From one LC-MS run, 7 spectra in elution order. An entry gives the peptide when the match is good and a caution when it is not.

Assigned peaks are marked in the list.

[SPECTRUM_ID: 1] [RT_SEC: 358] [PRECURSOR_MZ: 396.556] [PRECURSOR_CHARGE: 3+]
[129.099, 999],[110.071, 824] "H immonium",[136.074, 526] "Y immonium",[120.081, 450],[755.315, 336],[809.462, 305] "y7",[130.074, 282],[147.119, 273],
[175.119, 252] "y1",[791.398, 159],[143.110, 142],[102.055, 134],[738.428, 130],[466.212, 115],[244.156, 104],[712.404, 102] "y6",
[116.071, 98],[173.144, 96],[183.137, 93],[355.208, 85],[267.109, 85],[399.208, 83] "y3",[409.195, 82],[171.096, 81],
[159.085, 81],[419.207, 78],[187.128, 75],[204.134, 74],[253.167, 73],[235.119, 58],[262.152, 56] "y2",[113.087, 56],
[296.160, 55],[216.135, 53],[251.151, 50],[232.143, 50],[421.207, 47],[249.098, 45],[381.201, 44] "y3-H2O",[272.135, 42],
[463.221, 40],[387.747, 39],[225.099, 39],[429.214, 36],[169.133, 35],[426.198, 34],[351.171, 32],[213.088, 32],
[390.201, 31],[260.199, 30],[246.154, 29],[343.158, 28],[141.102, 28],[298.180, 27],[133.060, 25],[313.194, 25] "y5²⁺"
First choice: YSKPSLLHSR (0.80)

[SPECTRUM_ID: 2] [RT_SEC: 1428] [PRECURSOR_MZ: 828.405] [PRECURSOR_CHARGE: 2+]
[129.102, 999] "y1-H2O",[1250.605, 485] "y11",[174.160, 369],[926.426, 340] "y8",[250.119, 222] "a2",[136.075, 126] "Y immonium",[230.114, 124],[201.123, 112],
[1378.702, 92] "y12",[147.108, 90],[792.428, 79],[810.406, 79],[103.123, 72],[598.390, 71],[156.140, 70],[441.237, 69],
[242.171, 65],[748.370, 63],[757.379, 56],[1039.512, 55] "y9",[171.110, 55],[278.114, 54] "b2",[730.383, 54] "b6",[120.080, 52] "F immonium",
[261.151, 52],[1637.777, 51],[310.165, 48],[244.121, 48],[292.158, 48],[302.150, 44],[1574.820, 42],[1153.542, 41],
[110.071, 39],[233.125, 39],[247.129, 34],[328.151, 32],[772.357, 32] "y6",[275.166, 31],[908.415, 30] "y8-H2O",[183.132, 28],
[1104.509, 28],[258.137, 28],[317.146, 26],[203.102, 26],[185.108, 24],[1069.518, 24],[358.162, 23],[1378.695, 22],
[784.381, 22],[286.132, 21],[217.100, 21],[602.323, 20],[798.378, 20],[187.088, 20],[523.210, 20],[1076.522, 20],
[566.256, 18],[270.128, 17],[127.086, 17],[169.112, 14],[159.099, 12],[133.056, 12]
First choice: NYKPNLPGGFEEYK (0.90)
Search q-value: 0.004 | Order not shown by the fragments: N1-Y2, P4-N5, P7-G8, G9-K14

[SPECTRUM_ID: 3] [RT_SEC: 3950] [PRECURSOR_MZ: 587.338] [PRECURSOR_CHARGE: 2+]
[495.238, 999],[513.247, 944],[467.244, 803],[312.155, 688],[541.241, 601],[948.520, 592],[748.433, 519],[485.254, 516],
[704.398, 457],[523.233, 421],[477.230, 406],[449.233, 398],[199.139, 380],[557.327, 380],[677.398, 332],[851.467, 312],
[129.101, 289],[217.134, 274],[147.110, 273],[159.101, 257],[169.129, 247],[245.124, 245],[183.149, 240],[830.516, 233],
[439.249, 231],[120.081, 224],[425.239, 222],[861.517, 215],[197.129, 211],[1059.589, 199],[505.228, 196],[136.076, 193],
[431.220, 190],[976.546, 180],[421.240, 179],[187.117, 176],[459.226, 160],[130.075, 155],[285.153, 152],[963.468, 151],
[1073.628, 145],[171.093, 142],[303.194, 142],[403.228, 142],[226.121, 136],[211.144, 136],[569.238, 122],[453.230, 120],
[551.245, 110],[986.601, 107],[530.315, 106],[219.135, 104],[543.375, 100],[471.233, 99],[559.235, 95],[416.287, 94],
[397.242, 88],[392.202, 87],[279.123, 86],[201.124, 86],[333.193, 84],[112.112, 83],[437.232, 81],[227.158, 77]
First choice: no reliable match

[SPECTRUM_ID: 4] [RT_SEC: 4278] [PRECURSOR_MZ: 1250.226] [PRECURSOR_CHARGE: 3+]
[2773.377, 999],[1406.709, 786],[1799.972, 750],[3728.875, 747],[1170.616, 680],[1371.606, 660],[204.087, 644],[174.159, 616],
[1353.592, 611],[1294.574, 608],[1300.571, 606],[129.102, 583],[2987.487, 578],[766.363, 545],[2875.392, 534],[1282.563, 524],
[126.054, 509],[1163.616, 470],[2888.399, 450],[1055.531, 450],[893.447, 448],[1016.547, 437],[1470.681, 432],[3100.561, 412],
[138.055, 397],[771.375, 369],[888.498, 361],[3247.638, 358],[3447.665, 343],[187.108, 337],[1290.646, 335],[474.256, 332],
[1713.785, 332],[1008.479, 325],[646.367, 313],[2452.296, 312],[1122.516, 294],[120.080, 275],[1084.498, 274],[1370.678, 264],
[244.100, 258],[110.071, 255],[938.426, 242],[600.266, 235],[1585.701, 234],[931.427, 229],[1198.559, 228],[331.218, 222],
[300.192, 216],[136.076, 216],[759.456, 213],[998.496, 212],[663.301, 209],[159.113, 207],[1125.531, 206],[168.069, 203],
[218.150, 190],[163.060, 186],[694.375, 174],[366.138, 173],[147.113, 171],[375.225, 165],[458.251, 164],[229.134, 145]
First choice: none found

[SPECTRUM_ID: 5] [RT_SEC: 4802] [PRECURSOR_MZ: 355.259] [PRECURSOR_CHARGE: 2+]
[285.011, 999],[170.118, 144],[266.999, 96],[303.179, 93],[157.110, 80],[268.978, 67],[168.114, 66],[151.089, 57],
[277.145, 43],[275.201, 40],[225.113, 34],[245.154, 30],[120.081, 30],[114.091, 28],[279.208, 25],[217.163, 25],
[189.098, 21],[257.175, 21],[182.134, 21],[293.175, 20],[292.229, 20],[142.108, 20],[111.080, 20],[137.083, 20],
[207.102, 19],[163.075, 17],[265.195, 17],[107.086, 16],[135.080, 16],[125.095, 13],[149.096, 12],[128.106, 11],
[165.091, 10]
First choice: not identified

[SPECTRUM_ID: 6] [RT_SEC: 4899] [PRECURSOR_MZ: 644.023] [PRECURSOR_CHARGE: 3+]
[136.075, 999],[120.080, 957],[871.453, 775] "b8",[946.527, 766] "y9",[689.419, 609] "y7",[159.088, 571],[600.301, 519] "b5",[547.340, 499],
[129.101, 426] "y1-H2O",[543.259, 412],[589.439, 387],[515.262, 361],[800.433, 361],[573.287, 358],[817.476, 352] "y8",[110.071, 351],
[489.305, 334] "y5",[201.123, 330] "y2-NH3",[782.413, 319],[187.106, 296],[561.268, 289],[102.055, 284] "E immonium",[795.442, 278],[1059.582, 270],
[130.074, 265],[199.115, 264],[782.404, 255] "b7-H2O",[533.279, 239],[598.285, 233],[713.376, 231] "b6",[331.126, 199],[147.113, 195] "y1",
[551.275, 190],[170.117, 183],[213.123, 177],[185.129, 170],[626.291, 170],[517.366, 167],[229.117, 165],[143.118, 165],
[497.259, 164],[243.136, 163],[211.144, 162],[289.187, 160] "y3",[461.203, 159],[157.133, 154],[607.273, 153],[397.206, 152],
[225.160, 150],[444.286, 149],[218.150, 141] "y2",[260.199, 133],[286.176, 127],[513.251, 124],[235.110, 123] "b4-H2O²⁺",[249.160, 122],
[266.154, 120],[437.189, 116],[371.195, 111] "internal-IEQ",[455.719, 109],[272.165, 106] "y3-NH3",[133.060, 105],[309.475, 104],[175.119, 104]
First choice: KDENILSAIEQSLSLAAK (0.99)
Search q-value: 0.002 | Order not shown by the fragments: K1-I5, S7-A8, S12-L13, S14-L15

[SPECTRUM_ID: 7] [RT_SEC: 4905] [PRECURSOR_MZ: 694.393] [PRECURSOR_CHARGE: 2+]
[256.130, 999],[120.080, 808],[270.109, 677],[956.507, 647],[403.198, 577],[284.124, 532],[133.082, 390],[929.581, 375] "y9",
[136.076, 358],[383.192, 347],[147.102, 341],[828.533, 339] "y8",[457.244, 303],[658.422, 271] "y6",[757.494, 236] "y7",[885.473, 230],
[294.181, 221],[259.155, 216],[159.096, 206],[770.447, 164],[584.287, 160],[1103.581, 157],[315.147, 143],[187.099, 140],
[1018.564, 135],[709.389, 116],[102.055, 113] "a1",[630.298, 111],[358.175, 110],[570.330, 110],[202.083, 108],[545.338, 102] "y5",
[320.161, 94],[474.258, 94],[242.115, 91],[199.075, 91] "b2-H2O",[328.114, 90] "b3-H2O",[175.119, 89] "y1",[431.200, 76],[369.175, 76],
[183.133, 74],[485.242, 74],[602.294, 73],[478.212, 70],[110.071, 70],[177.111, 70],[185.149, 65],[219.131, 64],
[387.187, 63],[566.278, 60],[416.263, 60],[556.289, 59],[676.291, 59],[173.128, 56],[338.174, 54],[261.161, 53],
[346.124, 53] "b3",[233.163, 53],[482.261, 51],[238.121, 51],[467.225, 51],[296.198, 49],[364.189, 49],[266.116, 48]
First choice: ESELTAVIASVLR (0.90)
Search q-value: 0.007 | Order not shown by the fragments: E1-E3, A9-L12

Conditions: The sample was digested using trypsin.